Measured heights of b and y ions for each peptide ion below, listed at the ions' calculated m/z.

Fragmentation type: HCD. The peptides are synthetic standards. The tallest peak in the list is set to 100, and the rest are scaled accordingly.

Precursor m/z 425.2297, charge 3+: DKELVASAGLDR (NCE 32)
743.393; 4 [b7]
689.358; 17 [y7]
656.361; 6 [b6]
618.321; 39 [y6]
585.324; 16 [b5]
531.289; 38 [y5]
486.256; 26 [b4]
460.251; 100 [y4]
403.230; 15 [y3]
373.172; 11 [b3]
290.146; 14 [y2]
266.148; 4 [y5 2+]
244.129; 7 [b2]
175.119; 34 [y1]

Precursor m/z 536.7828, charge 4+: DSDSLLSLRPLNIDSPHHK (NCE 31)
1157.606; 2 [y10]
947.469; 2 [y8]
914.015; 2 [y16 2+]
870.499; 8 [y15 2+]
833.426; 3 [y7]
813.957; 69 [y14 2+]
757.415; 100 [y13 2+]
720.342; 18 [y6]
713.899; 16 [y12 2+]
657.357; 6 [y11 2+]
656.349; 2 [b12 2+]
631.293; 1 [b6]
609.679; 3 [y16 3+]
605.315; 16 [y5]
580.669; 6 [y15 3+]
579.307; 3 [y10 2+]
542.974; 19 [y14 3+]
518.283; 16 [y4]
518.209; 2 [b5]
505.279; 8 [y13 3+]
476.269; 2 [y12 3+]
421.231; 6 [y3]
417.217; 2 [y7 2+]
405.125; 5 [b4]
360.675; 2 [y6 2+]
318.093; 5 [b3]
303.161; 12 [y5 2+]
284.172; 13 [y2]
259.645; 4 [y4 2+]
203.066; 37 [b2]
147.113; 14 [y1]

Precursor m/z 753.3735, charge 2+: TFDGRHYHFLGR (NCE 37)
1331.628; 4 [b11]
1014.454; 8 [b8]
929.474; 43 [y7]
877.395; 20 [b7]
792.415; 42 [y6]
714.332; 10 [b6]
702.850; 4 [y11 2+]
629.352; 40 [y5]
581.265; 5 [b9 2+]
577.273; 19 [b5]
571.802; 100 [y9 2+]
543.291; 4 [y8 2+]
507.731; 21 [b8 2+]
492.293; 23 [y4]
465.241; 7 [y7 2+]
364.150; 4 [b3]
345.224; 15 [y3]
249.123; 8 [b2]
232.140; 20 [y2]
175.119; 48 [y1]

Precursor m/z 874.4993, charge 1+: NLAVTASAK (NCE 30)
760.456; 9 [y8]
657.357; 8 [b7]
647.372; 22 [y7]
576.335; 25 [y6]
570.325; 16 [b6]
499.287; 14 [b5]
477.267; 81 [y5]
398.240; 34 [b4]
376.219; 26 [y4]
305.182; 34 [y3]
299.171; 100 [b3]
228.134; 52 [b2]
147.113; 9 [y1]

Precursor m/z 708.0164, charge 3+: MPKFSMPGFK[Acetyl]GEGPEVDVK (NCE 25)
1303.653; 3 [y12]
1250.606; 3 [b11]
1193.585; 8 [b10]
1099.563; 23 [y10]
1023.479; 19 [b9]
996.001; 14 [y18 2+]
947.474; 8 [y17 2+]
938.934; 12 [b17 2+]
929.457; 100 [y9]
881.421; 3 [b16 2+]
876.411; 12 [b8]
872.436; 20 [y8]
766.377; 4 [y14 2+]
743.393; 43 [y7]
722.336; 41 [b6]
718.839; 4 [b13 2+]
700.856; 61 [y13 2+]
690.328; 17 [b12 2+]
686.372; 22 [y6]
625.807; 4 [b11 2+]
623.819; 9 [y11 2+]
597.296; 29 [b10 2+]
591.296; 11 [b5]
550.285; 32 [y10 2+]
512.243; 8 [b9 2+]
504.264; 3 [b4]
465.232; 3 [y9 2+]
460.277; 3 [y4]
372.200; 3 [y7 2+]
361.208; 12 [y3]
343.690; 2 [y6 2+]
246.181; 17 [y2]
147.113; 12 [y1]

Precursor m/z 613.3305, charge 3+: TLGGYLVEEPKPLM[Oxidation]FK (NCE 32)
1346.739; 4 [y11]
1233.655; 24 [y10]
1134.586; 32 [y9]
1005.544; 13 [y8]
876.501; 59 [y7]
868.968; 6 [y15 2+]
812.426; 100 [y14 2+]
783.915; 14 [y13 2+]
779.448; 4 [y6]
755.405; 9 [y12 2+]
673.873; 24 [y11 2+]
651.353; 31 [y5]
617.331; 19 [y10 2+]
567.797; 7 [y9 2+]
554.301; 2 [y4]
492.245; 2 [b5]
441.217; 3 [y3]
438.754; 4 [y7 2+]
329.182; 2 [b4]
294.181; 9 [y2]
272.160; 3 [b3]
215.139; 41 [b2]
147.113; 6 [y1]

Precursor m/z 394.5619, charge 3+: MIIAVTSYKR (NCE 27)
937.547; 3 [y8]
824.462; 78 [y7]
753.425; 66 [y6]
654.357; 100 [y5]
553.309; 34 [y4]
525.819; 15 [y9 2+]
469.277; 87 [y8 2+]
466.277; 11 [y3]
429.253; 1 [b4]
412.735; 69 [y7 2+]
377.216; 46 [y6 2+]
358.216; 2 [b3]
327.682; 22 [y5 2+]
303.214; 4 [y2]
277.158; 4 [y4 2+]
245.132; 29 [b2]
175.119; 13 [y1]